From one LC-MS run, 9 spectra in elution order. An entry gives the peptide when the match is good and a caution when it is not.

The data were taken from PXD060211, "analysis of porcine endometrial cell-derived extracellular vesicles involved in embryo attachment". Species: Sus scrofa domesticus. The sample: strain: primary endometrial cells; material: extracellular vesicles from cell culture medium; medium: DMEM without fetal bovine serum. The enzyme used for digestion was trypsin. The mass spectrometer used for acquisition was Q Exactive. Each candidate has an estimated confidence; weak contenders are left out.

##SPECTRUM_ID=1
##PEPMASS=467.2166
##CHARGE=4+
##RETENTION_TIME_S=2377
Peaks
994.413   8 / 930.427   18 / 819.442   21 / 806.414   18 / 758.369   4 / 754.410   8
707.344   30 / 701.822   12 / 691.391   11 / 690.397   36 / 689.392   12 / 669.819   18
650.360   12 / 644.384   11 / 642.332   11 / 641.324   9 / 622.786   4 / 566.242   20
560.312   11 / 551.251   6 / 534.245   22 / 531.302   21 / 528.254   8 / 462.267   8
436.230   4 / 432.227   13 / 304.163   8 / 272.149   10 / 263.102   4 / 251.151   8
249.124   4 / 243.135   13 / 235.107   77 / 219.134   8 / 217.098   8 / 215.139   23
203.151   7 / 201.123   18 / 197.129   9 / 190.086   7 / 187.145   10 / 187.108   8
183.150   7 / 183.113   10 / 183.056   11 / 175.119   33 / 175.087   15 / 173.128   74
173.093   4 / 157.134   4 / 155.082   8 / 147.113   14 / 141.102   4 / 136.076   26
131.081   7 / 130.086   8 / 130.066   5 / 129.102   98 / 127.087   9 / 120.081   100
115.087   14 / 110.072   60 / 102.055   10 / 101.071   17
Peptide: DFTVSALHGDM[Oxidation]DQKER isolated at M+1 - highly likely, 85%; else something unlisted - less likely, 15%
Ions assigned: y1 (175.119), y2 (304.163), y4 (560.312), y8 (994.413), y9^2 (566.242), y10^2 (622.786), y12^2 (701.822), b2 (263.102), y4-NH3^2 (272.149), y8-CH4SO (930.427), y9-CH4SO^2 (534.245), y12-CH4SO^2 (669.819), a2 (235.107), Q immonium (101.071), E immonium (102.055), H immonium (110.072), F immonium (120.081)

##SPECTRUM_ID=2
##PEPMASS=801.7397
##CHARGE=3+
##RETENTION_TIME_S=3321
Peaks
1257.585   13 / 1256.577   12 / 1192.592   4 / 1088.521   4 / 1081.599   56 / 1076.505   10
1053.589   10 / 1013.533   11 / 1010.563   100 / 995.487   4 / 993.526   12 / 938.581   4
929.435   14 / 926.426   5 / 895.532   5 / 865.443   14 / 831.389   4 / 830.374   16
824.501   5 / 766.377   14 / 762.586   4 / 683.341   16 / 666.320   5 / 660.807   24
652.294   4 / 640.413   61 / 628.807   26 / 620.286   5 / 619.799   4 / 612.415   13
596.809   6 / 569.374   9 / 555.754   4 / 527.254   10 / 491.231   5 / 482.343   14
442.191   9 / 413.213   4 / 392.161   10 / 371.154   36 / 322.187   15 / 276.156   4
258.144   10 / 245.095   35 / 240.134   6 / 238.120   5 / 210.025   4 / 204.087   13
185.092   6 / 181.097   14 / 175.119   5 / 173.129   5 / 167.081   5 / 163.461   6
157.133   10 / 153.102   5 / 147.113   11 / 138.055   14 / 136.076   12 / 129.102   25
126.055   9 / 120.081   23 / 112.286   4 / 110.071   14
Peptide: RVIISAPSADAPMFVMGMNHEK isolated at M+2 - almost certain, 99%
Ions assigned: y1 (147.113), y2 (276.156), y3 (413.213), y4 (527.254), y11^2 (660.807), b4 (482.343), b5 (569.374), b6 (640.413), b8 (824.501), b9 (895.532), b10 (1010.563), b11 (1081.599), y1-H2O (129.102), y2-H2O (258.144), y11-NH3^2 (652.294), b2-NH3^2 (120.081), b10-NH3 (993.526), a6 (612.415), internal PS-H2O (167.081), internal PS (185.092), internal PSAD (371.154), internal PSADA (442.191), H immonium (110.071)

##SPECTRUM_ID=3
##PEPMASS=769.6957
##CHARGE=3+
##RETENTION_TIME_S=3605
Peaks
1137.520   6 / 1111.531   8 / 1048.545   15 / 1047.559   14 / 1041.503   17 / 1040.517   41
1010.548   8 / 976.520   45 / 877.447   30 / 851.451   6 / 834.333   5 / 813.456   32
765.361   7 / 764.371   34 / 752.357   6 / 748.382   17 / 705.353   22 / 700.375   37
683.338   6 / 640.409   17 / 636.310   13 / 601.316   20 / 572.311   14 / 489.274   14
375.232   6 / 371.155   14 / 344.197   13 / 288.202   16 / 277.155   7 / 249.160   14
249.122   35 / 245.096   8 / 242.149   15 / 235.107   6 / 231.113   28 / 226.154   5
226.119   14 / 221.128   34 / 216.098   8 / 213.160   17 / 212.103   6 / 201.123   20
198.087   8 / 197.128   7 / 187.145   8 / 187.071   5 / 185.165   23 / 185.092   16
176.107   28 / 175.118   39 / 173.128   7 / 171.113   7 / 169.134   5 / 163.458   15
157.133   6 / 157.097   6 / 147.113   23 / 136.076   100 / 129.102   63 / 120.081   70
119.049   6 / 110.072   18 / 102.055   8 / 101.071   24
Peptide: FTISSDNSQNTAYLQM[Oxidation]NSLR isolated at M+1 - more likely than not, 75%; else FTISSDNSQN[Deamidated]TAYLQM[Oxidation]NSLR - less likely, 5%; else FTISSDN[Deamidated]SQNTAYLQM[Oxidation]NSLR - less likely, 5%; else something unlisted - less likely, 15%
Either deamidation, or the instrument picked a heavier isotope.
Ions assigned for the first candidate: y1 (175.118), y2 (288.202), y3 (375.232), y4 (489.274), y5 (636.310), y6 (764.371), y7 (877.447), y8 (1040.517), y9 (1111.531), b2 (249.122), y5-CH4SO (572.311), y6-CH4SO (700.375), y7-CH4SO (813.456), y8-CH4SO (976.520), y9-CH4SO (1047.559), b2-H2O (231.113), b3-H2O (344.197), a2 (221.128), Q immonium (101.071), F immonium (120.081), Y immonium (136.076)

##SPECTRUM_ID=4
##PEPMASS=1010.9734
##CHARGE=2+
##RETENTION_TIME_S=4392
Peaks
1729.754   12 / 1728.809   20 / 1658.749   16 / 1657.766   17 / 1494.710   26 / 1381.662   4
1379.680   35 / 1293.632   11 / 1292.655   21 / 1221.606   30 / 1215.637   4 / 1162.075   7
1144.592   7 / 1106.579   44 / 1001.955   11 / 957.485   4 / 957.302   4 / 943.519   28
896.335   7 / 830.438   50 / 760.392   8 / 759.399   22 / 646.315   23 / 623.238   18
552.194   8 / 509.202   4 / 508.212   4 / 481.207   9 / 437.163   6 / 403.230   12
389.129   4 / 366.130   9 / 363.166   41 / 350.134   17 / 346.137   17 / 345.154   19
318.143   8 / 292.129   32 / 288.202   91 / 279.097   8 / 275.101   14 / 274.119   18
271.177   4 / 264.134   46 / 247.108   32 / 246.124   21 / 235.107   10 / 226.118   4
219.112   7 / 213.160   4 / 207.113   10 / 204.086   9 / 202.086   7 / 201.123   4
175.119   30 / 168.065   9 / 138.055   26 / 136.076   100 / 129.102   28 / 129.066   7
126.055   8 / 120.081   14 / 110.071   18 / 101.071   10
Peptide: QYAYDSADYIALNEDLR isolated at M+1 - almost certain, 99%
Ions assigned: y1 (175.119), y2 (288.202), y3 (403.230), y5 (646.315), y6 (759.399), y7 (830.438), y8 (943.519), y9 (1106.579), y10 (1221.606), y11 (1292.655), y12 (1379.680), y13 (1494.710), y14 (1657.766), y15 (1728.809), b2 (292.129), b3 (363.166), y2-NH3 (271.177), b2-H2O (274.119), b2-NH3 (275.101), b3-H2O (345.154), b3-NH3 (346.137), b4-NH3 (509.202), b5-H2O (623.238), b8-H2O (896.335), a1 (101.071), a2 (264.134), precursor-NH3^2 (1001.955), internal YA-CO (207.113), internal YA (235.107), internal YD (279.097), internal AYD (350.134), internal YDS (366.130), internal DSAD (389.129), internal AYDS (437.163), Y immonium (136.076)

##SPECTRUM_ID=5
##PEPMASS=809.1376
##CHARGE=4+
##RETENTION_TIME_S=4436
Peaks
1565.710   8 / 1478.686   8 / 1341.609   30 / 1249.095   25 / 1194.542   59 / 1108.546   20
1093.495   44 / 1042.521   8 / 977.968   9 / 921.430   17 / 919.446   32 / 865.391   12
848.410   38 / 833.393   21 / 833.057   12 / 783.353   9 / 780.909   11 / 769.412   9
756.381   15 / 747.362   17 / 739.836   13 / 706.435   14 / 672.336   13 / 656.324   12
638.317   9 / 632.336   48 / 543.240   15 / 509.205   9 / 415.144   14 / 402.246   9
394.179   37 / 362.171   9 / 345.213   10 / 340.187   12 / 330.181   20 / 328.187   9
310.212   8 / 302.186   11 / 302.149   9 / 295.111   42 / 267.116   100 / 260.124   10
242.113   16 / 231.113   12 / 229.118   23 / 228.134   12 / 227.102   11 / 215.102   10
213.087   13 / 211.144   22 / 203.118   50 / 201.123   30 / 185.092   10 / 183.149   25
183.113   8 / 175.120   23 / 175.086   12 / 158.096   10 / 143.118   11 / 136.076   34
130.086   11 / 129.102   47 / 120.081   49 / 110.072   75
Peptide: M[+15.9949]FVDLNPDSDKIIYSHFTC[+71.0371]ATDTENIR isolated at M+1 - highly likely, 85%; else M[+15.9949]FVDLN[+0.9840]PDSDKIIYSHFTC[+71.0371]ATDTENIR - less likely, 5%
Either deamidation, or the instrument picked a heavier isotope.
Ions assigned for the first candidate: y1 (175.120), y3 (402.246), y5 (632.336), y6 (747.362), y7 (848.410), y8 (919.446), y9 (1093.495), y10 (1194.542), y11 (1341.609), y12^2 (739.836), y13 (1565.710), y13^2 (783.353), y15^2 (921.430), y16^2 (977.968), y21^2 (1249.095), y21^3 (833.057), b2 (295.111), b3 (394.179), b4 (509.205), b7 (833.393), b2-CH4SO (231.113), b3-CH4SO (330.181), b6-CH4SO (672.336), a2 (267.116), internal PD-CO (185.092), internal DL-CO (201.123), internal PD (213.087), internal VD (215.102), internal LN (228.134), internal DL (229.118), internal VDL (328.187), internal FVD (362.171), internal PDSD (415.144), internal PDSDK (543.240), internal PDSDKI (656.324), H immonium (110.072), F immonium (120.081), Y immonium (136.076)

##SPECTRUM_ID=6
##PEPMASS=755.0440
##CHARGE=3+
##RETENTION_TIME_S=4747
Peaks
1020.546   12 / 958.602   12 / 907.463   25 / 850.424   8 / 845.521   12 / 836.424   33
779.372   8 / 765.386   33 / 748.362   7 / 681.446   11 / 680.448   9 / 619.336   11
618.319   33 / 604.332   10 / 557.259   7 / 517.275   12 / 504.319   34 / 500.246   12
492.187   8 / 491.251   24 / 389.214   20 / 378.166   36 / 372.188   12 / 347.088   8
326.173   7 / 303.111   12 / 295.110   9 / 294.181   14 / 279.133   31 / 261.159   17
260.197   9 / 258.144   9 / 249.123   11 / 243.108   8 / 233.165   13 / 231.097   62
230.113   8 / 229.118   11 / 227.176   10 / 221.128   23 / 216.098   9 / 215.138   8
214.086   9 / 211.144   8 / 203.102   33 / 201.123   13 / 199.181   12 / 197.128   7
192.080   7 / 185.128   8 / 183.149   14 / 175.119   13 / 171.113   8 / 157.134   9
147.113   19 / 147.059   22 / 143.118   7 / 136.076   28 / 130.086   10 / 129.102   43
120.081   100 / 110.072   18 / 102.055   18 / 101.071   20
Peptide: TEFLIFM[Oxidation]NTELAAFTQNQK isolated at M+1 - highly likely, 95%
Ions assigned: y1 (147.113), y3 (389.214), y4 (517.275), y5 (618.319), y6 (765.386), y7 (836.424), y8 (907.463), y9 (1020.546), b2 (231.097), b3 (378.166), b4 (491.251), b5 (604.332), y1-H2O (129.102), y1-NH3 (130.086), y2-NH3 (258.144), y3-NH3 (372.188), y4-NH3 (500.246), y6-NH3 (748.362), a2 (203.102), internal LA-CO (157.134), internal LA (185.128), internal LI-CO (199.181), internal NT (216.098), internal FT-CO (221.128), internal LI (227.176), internal TQ (230.113), internal FL-CO (233.165), internal QN (243.108), internal FT (249.123), internal FL (261.159), internal FM[Oxidation] (295.110), Q immonium (101.071), E immonium (102.055), F immonium (120.081)

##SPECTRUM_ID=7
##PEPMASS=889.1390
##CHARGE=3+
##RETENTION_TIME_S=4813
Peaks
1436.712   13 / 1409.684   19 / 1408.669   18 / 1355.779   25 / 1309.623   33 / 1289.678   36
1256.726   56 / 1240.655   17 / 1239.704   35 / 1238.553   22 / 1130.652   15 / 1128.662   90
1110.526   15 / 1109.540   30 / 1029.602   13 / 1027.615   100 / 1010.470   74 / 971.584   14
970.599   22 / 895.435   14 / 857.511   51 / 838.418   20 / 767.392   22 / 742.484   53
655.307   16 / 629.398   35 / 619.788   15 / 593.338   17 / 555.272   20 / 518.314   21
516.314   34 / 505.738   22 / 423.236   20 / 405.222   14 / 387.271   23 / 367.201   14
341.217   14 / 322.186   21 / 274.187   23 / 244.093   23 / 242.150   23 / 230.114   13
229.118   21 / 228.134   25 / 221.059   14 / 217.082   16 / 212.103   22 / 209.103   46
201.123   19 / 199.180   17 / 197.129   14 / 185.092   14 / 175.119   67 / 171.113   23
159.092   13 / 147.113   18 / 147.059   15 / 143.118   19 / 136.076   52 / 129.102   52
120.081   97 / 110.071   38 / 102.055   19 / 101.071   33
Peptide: AHITLGC[+71.0371]AGDVEAVQTGLDLLEIVR isolated at M+1 - highly likely, 90%
Ions assigned: y1 (175.119), y2 (274.187), y3 (387.271), y4 (516.314), y5 (629.398), y6 (742.484), y7 (857.511), y8 (970.599), y9 (1027.615), y10 (1128.662), y11 (1256.726), y12 (1355.779), b2 (209.103), b3 (322.186), b4 (423.236), b6 (593.338), b7 (767.392), b8 (838.418), b9 (895.435), b10 (1010.470), b10^2 (505.738), b11 (1109.540), b11^2 (555.272), b12^2 (619.788), b13 (1309.623), b13^2 (655.307), b14 (1408.669), y11-NH3 (1239.704), b4-H2O (405.222), b5-H2O (518.314), internal LG-CO (143.118), internal LG (171.113), internal VE-CO (201.123), internal QT-H2O (212.103), internal VQ (228.134), internal VE (229.118), internal QT (230.114), internal AGD (244.093), Q immonium (101.071), E immonium (102.055), H immonium (110.071), b14 M+1 (1409.684)

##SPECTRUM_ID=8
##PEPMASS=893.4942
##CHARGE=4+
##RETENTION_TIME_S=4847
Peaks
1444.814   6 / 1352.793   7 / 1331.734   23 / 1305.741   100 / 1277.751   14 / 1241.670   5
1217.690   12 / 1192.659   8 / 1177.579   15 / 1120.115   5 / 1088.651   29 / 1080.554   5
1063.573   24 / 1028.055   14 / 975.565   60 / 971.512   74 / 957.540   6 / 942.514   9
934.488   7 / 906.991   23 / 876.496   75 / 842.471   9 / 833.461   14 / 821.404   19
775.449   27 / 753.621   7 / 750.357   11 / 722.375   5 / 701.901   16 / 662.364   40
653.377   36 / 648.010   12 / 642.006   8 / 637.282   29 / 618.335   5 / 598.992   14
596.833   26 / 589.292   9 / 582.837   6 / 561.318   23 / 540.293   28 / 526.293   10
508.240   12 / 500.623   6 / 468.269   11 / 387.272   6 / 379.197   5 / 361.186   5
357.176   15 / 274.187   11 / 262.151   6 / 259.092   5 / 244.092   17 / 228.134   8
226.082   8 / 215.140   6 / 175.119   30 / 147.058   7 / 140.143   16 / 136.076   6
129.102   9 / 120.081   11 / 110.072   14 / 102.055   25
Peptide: VNTFRPQVHLLPPPSEELALNELVTLTC[+71.0371]LVR isolated at M+1 - highly likely, 90%
Ions assigned: y1 (175.119), y2 (274.187), y3 (387.272), y4 (561.318), y5 (662.364), y6 (775.449), y7 (876.496), y8 (975.565), y9 (1088.651), y10 (1217.690), y11 (1331.734), y12 (1444.814), b5 (618.335), b8 (942.514), b9^2 (540.293), b10 (1192.659), b10^2 (596.833), b11 (1305.741), b11^2 (653.377), b12^2 (701.901), b12^3 (468.269), b13^3 (500.623), b15^2 (842.471), b16^2 (906.991), b17^2 (971.512), b17^3 (648.010), b18^2 (1028.055), b19^2 (1063.573), b20^2 (1120.115), b15-H2O^2 (833.461), a11 (1277.751), internal TL (215.140), internal NE-H2O (226.082), internal QV (228.134), internal NE (244.092), internal EE (259.092), internal LNE (357.176), internal PPPS (379.197), internal PPPSE (508.240), internal PPPSEE (637.282), E immonium (102.055), H immonium (110.072), F immonium (120.081)

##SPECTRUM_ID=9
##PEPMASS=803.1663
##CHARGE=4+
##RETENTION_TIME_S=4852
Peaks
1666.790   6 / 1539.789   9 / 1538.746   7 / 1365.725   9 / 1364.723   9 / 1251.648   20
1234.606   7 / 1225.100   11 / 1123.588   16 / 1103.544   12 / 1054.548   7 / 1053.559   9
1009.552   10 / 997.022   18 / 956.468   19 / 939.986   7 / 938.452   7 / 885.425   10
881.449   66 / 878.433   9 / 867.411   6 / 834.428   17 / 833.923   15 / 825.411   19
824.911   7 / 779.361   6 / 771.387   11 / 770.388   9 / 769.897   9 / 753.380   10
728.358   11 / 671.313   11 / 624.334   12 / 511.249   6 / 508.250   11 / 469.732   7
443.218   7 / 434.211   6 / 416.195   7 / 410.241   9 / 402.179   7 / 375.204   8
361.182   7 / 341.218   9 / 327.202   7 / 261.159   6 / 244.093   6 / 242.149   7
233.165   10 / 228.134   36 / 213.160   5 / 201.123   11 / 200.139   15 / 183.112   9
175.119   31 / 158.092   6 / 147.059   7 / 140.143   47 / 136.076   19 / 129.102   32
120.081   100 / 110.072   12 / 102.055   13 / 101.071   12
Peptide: EVKGDLENAFLNLVQC[+71.0371]IQNKPLYFADR isolated at M+1 - highly likely, 90%
Ions assigned: y1 (175.119), y3 (361.182), y4 (508.250), y5 (671.313), y7 (881.449), y8 (1009.552), y9 (1123.588), y9^3 (375.204), y10 (1251.648), y11 (1364.723), y12^2 (769.897), y13^2 (833.923), y16^2 (997.022), y17^2 (1053.559), b7 (771.387), b8 (885.425), b8^2 (443.218), b9 (956.468), b10 (1103.544), y1-NH3 (158.092), y13-H2O^2 (824.911), y13-NH3^2 (825.411), b5-H2O (511.249), b6-H2O (624.334), b7-H2O (753.380), b8-H2O (867.411), b8-H2O^2 (434.211), b9-H2O (938.452), b9-H2O^2 (469.732), a1 (102.055), a2 (201.123), internal LN-CO (200.139), internal LV (213.160), internal LN (228.134), internal FL-CO (233.165), internal IQ (242.149), internal EN (244.093), internal FL (261.159), internal NLV (327.202), internal LNL (341.218), internal VQC[+71.0371] (402.179), internal QC[+71.0371]I (416.195), Q immonium (101.071), F immonium (120.081), Y immonium (136.076), y13^2 M+1 (834.428), y11 M+1 (1365.725)